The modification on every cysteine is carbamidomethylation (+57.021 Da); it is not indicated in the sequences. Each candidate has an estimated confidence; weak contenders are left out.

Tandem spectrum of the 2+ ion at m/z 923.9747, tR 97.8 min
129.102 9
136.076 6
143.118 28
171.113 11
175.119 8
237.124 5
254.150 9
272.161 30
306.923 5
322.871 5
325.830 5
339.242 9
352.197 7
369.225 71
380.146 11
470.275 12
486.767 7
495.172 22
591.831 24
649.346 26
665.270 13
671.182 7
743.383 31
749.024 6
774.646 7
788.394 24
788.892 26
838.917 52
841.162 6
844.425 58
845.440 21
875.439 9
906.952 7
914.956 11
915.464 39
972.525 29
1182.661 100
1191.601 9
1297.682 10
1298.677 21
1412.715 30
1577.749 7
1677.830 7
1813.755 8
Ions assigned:
* 136.076 = Imm-Y
* 143.118 = a_2+
* 171.113 = b_2+
* 175.119 = y_1+
* 254.150 = b_3-H2O+
* 272.161 = b_3+
* 352.197 = y_3-NH3+
* 369.225 = y_3+
* 380.146 = int(TYD)
* 470.275 = y_4+
* 486.767 = y_8++
* 495.172 = int(TYDD)
* 591.831 = y_10++
* 649.346 = y_11++
* 665.270 = b_6+
* 743.383 = y_6+
* 788.394 = b_14++
* 788.892 = b_14++ isotope
* 838.917 = y_14++
* 844.425 = y_7+
* 914.956 = precursor-H2O++
* 915.464 = precursor-NH3++
* 972.525 = y_8+
* 1182.661 = y_10+
* 1191.601 = b_11+
* 1297.682 = y_11+
* 1412.715 = y_12+
Best candidate: GITYDDPIKTSWTPPR
Match confidence: 99%
Mods: none
Precursor mass error: +4.7 ppm
Taxon: Homo sapiens

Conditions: The biological source of the sample is Homo sapiens. Peptides were produced with trypsin as the protease. Ion dissociation was performed by HCD.